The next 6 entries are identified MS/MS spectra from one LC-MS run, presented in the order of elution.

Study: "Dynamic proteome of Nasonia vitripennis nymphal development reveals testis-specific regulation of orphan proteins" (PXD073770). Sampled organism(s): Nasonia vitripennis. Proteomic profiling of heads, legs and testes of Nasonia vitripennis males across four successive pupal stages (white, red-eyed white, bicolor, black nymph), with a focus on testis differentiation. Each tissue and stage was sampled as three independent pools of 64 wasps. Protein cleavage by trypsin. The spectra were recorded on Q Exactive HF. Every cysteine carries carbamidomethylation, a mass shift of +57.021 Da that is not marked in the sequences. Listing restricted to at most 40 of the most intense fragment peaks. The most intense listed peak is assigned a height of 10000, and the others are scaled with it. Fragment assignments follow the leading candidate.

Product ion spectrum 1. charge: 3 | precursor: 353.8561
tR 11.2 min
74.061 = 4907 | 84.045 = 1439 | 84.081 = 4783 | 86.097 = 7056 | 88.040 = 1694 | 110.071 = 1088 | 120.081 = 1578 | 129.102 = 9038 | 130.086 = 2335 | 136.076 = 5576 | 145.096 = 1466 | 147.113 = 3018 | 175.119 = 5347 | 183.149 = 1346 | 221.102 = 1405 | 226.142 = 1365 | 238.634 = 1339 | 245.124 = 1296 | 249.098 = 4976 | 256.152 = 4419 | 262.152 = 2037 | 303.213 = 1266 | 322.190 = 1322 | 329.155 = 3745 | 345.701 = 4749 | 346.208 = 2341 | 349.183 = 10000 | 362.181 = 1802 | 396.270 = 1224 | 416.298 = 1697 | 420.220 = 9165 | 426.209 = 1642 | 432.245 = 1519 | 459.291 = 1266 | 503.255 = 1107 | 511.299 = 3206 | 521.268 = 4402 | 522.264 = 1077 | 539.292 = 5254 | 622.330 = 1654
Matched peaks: [(74.061, "Imm-T"), (86.097, "Imm-L/I"), (88.040, "a1"), (175.119, "y1"), (245.124, "y2-NH3"), (262.152, "y2"), (329.155, "b3"), (349.183, "y3"), (420.220, "y4"), (426.209, "b4"), (503.255, "y5-H2O"), (511.299, "a5"), (521.268, "y5"), (522.264, "b5-NH3"), (539.292, "b5"), (622.330, "b6-H2O")]
Best match: DGRPITASSR [99%]
Monoisotopic mass: 1058.5469 Da | Intensity explained: 50% | Residues the ladder does not order: D1-R3

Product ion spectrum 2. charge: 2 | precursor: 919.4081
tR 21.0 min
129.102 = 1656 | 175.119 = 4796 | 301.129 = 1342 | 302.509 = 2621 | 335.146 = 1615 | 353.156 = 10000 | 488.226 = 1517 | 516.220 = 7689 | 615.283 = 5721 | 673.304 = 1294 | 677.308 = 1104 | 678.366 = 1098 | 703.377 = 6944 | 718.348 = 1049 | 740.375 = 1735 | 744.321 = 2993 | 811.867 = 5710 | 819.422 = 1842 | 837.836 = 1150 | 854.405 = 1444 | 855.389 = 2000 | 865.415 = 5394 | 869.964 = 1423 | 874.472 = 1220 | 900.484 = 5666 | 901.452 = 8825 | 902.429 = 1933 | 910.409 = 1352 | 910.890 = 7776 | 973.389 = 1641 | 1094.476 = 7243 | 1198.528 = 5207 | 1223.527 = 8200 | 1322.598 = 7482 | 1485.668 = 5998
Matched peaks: [(129.102, "y1-H2O"), (301.129, "int. HY"), (335.146, "b3-H2O"), (353.156, "b3"), (488.226, "a4"), (516.220, "b4"), (615.283, "b5"), (718.348, "y6"), (744.321, "b6"), (811.867, "y14(2+)"), (837.836, "b15-NH3(2+)"), (865.415, "y7"), (910.409, "precursor-H2O(2+)"), (910.890, "precursor-NH3(2+)"), (973.389, "b9"), (1094.476, "y10"), (1223.527, "y11"), (1322.598, "y12"), (1485.668, "y13")]
Best match: TNHYVEGGDFGNREDK [90%]
Monoisotopic mass: 1836.8027 Da | Intensity explained: 64% | Residues the ladder does not order: T1-N2, G7-D9, G11-K16

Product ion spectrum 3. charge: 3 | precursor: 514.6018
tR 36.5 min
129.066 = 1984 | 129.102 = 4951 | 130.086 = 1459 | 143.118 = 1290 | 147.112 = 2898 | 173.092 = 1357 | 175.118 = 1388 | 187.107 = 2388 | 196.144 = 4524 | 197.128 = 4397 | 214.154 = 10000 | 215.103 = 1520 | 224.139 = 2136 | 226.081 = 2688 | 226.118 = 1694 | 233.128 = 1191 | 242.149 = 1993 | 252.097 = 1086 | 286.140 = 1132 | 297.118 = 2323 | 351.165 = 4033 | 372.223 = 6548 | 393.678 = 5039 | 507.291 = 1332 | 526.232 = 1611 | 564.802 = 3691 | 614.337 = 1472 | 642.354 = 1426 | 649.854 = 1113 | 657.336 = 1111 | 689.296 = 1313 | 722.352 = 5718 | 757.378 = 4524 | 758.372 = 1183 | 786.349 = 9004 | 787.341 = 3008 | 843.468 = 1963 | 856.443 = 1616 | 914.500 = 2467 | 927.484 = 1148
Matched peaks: [(129.102, "y1-H2O"), (130.086, "y1-NH3"), (147.112, "y1"), (226.081, "b2-H2O"), (286.140, "int. AVD"), (297.118, "b3-H2O"), (372.223, "y3"), (507.291, "y9(2+)"), (564.802, "y10(2+)"), (614.337, "y11(2+)"), (649.854, "y12(2+)"), (786.349, "b8"), (843.468, "y7"), (914.500, "y8")]
Best match: ENAVDVASLRDPQK [99%]
Monoisotopic mass: 1540.7845 Da | Intensity explained: 39% | Residues the ladder does not order: E1-N2, L9-D11, P12-Q13

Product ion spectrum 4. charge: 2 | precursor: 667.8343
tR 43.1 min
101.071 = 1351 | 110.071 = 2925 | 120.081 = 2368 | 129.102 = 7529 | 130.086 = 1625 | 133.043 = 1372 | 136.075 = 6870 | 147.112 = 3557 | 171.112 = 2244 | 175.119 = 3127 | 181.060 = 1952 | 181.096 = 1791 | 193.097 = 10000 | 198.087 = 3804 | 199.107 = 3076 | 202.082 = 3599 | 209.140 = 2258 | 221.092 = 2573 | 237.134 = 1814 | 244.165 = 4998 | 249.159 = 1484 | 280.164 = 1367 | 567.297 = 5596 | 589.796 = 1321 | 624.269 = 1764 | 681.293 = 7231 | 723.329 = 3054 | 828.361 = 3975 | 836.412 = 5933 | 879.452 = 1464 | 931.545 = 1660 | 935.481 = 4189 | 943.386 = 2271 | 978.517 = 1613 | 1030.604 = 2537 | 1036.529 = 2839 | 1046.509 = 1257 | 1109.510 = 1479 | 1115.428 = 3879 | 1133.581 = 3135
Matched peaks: [(120.081, "Imm-F"), (129.102, "y1-H2O"), (130.086, "y1-NH3"), (147.112, "y1"), (202.082, "b2"), (567.297, "y10(2+)"), (723.329, "y6"), (836.412, "y7"), (935.481, "y8"), (1036.529, "y9"), (1133.581, "y10")]
Best match: SNPTVINEEGFK [99%]
Monoisotopic mass: 1333.6514 Da | Intensity explained: 34% | Residues the ladder does not order: S1-N2, N7-F11
Likely interfering peptide: GYGDDFGGYNDR, charge 2, m/z 668.27; its peaks: y1 175.119, b2 221.092, y5 624.269, y6 681.293, y7 828.361, y8 943.386

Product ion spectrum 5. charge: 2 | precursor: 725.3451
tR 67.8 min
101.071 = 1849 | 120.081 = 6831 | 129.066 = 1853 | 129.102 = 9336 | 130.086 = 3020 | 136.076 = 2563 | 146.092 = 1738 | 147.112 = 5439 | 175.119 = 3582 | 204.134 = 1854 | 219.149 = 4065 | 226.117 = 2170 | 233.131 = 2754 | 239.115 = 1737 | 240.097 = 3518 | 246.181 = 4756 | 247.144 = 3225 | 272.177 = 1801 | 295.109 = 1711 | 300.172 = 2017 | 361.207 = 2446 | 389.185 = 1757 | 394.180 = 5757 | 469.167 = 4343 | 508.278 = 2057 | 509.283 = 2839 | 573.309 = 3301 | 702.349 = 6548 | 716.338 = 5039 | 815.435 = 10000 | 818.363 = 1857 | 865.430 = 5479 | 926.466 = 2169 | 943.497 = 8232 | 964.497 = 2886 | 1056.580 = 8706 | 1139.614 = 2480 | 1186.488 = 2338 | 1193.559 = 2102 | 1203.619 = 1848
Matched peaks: [(101.071, "a1"), (120.081, "Imm-F"), (129.102, "y1-H2O"), (130.086, "y1-NH3"), (147.112, "y1"), (239.115, "b2-H2O"), (240.097, "b2-NH3"), (246.181, "y2"), (361.207, "y3"), (469.167, "b4-NH3"), (508.278, "y4"), (716.338, "precursor-H2O(2+)"), (865.430, "y7"), (964.497, "y8"), (1193.559, "y10")]
Best match: QQNDVDELFDVK [99%]
Monoisotopic mass: 1448.6783 Da | Intensity explained: 41% | Residues the ladder does not order: N3-D4, D6-L8
Likely interfering peptide: VFM[Oxidation]LQLENNGLR, charge 2, m/z 725.38; its peaks: y1 175.119, b2 247.144, b3 394.180, y5 573.309, y6 702.349, y7 815.435, y8 943.497, y9 1056.580, y10 1203.619

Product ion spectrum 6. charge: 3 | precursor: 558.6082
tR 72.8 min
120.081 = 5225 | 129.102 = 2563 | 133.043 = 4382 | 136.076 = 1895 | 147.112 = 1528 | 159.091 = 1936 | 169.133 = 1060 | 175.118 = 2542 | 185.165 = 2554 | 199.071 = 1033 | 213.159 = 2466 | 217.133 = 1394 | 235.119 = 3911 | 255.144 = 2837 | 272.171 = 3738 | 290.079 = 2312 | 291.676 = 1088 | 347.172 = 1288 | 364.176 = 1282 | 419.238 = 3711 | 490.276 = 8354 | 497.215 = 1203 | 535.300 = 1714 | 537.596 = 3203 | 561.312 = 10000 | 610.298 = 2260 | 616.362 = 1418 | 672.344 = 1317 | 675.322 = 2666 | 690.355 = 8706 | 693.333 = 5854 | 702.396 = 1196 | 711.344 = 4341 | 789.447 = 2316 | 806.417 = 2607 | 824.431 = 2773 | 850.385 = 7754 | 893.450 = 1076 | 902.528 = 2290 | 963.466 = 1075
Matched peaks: [(120.081, "Imm-F"), (133.043, "Imm-C(cam)"), (175.118, "y1"), (235.119, "b2"), (255.144, "y2-NH3"), (272.171, "y2"), (290.079, "int. CE"), (347.172, "b6-H2O(2+)"), (364.176, "b3-H2O"), (419.238, "y3"), (490.276, "y4"), (497.215, "b4"), (561.312, "y5"), (610.298, "b5"), (672.344, "y6-H2O"), (690.355, "y6"), (693.333, "b6-H2O"), (711.344, "b6"), (806.417, "b7-H2O"), (824.431, "b7"), (850.385, "y7"), (963.466, "y8")]
Best match: HPFDLTLCEAAFPR [99%]
Monoisotopic mass: 1672.8032 Da | Intensity explained: 72% | Residues the ladder does not order: H1-P2, F3-D4